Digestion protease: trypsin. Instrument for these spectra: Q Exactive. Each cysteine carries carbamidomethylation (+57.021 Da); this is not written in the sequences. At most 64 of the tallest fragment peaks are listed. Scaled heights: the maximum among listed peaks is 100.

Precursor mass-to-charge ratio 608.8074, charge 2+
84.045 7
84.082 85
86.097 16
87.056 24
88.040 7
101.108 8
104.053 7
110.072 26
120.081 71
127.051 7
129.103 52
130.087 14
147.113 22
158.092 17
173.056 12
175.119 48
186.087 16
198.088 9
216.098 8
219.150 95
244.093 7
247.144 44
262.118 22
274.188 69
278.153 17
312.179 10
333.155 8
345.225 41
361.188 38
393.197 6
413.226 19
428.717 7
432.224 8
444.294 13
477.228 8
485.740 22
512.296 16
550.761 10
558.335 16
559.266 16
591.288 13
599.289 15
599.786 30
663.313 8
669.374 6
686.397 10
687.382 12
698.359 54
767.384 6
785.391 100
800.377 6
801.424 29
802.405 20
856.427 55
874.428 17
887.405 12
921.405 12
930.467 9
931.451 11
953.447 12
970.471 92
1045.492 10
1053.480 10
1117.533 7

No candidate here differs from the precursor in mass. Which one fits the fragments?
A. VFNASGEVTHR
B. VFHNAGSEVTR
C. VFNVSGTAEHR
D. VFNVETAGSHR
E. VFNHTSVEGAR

Option A, VFNASGEVTHR. Ion matches (b and y): 15 for A, 7 for B, 10 for C, 10 for D and 13 for E.

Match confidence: 0.99
Interpreted peaks: 785.391 is y7+, 219.150 is a2+, 970.471 is y9+, 120.081 is Imm-F, 856.427 is y8+, 698.359 is y6+, 175.119 is y1+, 247.144 is b2+, 361.188 is b3+, 110.072 is Imm-H, 87.056 is Imm-N, 485.740 is y9++, 262.118 is int. FN, 413.226 is y3+, 158.092 is y1-NH3+, 186.087 is int. NA, 512.296 is y4+, 953.447 is y9-NH3+, 550.761 is y10-NH3++, 312.179 is y2+, 198.088 is int. ASG-H2O, 333.155 is int. FNA, 216.098 is int. ASG, 477.228 is y9-NH3++, 432.224 is b4+, 428.717 is y8++, 84.045 is Imm-E-H2O, 1117.533 is y10+, 767.384 is y7-H2O+, 393.197 is y7++